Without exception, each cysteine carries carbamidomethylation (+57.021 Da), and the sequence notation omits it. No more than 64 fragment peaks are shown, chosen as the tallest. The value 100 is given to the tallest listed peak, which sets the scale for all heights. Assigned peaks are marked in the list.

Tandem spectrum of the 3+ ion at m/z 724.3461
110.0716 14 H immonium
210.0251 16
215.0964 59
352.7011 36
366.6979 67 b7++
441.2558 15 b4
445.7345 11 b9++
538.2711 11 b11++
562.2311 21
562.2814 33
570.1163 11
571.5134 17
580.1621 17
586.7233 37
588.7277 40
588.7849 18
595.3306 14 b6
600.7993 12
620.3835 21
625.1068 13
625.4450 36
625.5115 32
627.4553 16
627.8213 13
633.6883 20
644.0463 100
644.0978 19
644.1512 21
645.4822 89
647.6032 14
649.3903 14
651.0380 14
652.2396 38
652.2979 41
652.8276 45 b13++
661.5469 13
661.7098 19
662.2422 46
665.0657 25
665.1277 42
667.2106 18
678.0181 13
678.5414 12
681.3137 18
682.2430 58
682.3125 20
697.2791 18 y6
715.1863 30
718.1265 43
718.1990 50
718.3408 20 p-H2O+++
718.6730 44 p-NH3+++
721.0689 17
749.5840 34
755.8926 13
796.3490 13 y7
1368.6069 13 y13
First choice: RGQVPGHASQGTQAVESSCSK
Confidence: fairly high
Modifications: only the fixed ones
Intensity explained: 18%
Bond coverage: 9 of 20
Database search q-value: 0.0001
Measured neutral mass: 2170.016 Da

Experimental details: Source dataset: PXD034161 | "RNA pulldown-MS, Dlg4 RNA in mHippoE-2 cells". The sample is from Mus musculus. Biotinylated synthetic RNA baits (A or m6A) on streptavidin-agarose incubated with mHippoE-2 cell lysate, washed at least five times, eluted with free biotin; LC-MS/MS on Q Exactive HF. The digestion used trypsin. Instrument = Q Exactive HF.